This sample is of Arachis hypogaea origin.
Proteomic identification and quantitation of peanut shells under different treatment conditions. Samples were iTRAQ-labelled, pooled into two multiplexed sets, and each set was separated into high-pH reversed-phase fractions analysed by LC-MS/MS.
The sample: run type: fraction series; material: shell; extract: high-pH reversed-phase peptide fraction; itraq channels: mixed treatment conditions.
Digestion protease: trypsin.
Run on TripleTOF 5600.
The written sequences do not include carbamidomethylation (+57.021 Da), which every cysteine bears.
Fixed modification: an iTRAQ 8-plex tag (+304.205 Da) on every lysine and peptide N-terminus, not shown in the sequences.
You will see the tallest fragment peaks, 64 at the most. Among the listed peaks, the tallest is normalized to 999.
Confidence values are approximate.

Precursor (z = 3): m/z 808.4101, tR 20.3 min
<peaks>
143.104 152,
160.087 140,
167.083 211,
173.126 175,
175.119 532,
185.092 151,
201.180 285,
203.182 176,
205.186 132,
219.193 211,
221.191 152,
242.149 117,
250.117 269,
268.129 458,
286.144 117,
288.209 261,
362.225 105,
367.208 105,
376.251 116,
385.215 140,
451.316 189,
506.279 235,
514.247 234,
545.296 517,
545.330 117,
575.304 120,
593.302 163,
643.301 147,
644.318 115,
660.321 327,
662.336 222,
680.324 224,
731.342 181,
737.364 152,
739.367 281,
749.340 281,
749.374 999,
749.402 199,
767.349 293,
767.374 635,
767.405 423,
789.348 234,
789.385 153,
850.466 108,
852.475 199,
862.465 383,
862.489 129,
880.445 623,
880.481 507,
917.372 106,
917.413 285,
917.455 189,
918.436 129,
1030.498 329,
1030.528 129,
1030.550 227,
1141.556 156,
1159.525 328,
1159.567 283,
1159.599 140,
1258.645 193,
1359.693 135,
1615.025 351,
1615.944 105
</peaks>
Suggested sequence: GGSSSSIPSTVEIQEDQELR (0.99)
Elemental formula: C93[13C]7H167N28[15N]O40; Theoretical neutral mass: 2422.2130 Da; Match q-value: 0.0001
Fragment ions:
<peaks>
143.104 152 = none,
160.087 140 = none,
167.083 211 = none,
173.126 175 = none,
175.119 532 = y1,
185.092 151 = none,
201.180 285 = none,
203.182 176 = none,
205.186 132 = none,
219.193 211 = none,
221.191 152 = none,
242.149 117 = none,
250.117 269 = none,
268.129 458 = int. PST-H2O,
286.144 117 = int. PST,
288.209 261 = y2,
362.225 105 = none,
367.208 105 = none,
376.251 116 = none,
385.215 140 = none,
451.316 189 = none,
506.279 235 = b3,
514.247 234 = none,
545.296 517 = y4,
545.330 117 = none,
575.304 120 = b4-H2O,
593.302 163 = none,
643.301 147 = y5-NH3,
644.318 115 = none,
660.321 327 = y5,
662.336 222 = b5-H2O,
680.324 224 = none,
731.342 181 = none,
737.364 152 = none,
739.367 281 = none,
749.340 281 = none,
749.374 999 = b6-H2O,
749.402 199 = none,
767.349 293 = none,
767.374 635 = b6,
767.405 423 = none,
789.348 234 = none,
789.385 153 = y6,
850.466 108 = none,
852.475 199 = a7,
862.465 383 = b7-H2O,
862.489 129 = none,
880.445 623 = none,
880.481 507 = b7,
917.372 106 = none,
917.413 285 = none,
917.455 189 = y7,
918.436 129 = none,
1030.498 329 = none,
1030.528 129 = y8,
1030.550 227 = none,
1141.556 156 = y9-H2O,
1159.525 328 = none,
1159.567 283 = y9,
1159.599 140 = none,
1258.645 193 = y10,
1359.693 135 = y11,
1615.025 351 = none,
1615.944 105 = none
</peaks>